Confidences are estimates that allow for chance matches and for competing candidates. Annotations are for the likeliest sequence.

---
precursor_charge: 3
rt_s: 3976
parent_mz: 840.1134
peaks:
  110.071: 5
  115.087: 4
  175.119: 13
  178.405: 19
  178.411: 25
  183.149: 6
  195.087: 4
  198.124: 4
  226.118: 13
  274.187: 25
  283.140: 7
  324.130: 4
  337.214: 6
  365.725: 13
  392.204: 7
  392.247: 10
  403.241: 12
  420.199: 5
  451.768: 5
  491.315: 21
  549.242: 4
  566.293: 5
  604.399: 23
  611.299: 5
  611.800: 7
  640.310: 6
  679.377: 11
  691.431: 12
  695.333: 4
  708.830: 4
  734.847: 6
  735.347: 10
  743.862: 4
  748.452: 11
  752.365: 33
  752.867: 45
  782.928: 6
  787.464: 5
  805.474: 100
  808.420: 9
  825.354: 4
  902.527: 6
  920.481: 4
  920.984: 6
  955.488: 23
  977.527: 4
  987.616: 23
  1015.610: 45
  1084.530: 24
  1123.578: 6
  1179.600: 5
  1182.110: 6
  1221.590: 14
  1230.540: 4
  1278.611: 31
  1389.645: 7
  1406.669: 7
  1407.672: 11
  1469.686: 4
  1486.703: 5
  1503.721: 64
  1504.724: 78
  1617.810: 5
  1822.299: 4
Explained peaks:
immonium H: 110.071
y1: 175.119
int GH: 195.087
int PQ-CO: 198.124
int PQ: 226.118
y2: 274.187
int PQG: 283.140
int GHE: 324.130
b1: 392.247
int PQGH: 420.199
b2: 491.315
int PQGHE: 549.242
y4: 566.293
b3: 604.399
y9(2+): 611.299
y9(2+) M+1: 611.800
y5: 679.377
b4: 691.431
b5: 748.452
y12(2+): 752.365
y12(2+) M+1: 752.867
b6-H2O: 787.464
b6: 805.474
y6: 808.420
b7: 902.527
b15(2+): 920.481
b15(2+) M+1: 920.984
y7: 955.488
a8: 987.616
b8: 1015.610
y8: 1084.530
y9: 1221.590
y10: 1278.611
y11-NH3: 1389.645
y11: 1406.669
y11 M+1: 1407.672
y12-NH3: 1486.703
y12: 1503.721
y12 M+1: 1504.724
Matches:
1) [TMTpro]-SVLSGGPLPQGHEFELYEVR (99%)
Modifications: a TMTpro tag on the N-terminus
Formula: C108[13C]7H177N27[15N]2O34
Explained intensity: 80%
Backbone bonds with an ion: 18 of 19
Protein match: Carbonic anhydrase-related protein (CA8, P35219)
Location: 97-116
Precursor neutral mass: 2517.318 Da
Residues whose order the peaks leave open: Y17-E18

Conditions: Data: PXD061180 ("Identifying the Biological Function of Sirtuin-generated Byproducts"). Organism(s): Homo sapiens. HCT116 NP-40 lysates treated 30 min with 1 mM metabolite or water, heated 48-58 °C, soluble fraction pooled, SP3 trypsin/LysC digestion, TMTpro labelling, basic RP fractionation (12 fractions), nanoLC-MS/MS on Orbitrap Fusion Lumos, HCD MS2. Conditions of this sample: strain: HCT116; material: cell lysate; extract: soluble fraction after 48-58 °C heat gradient; multiplexed treatments: water control, O-acetyl-ADP-ribose, ADP-ribose, nicotinamide, NAD, AMP (1 mM each). Peptides were generated by digestion with trypsin. Fragmentation by HCD; spectra measured on Orbitrap Fusion Lumos.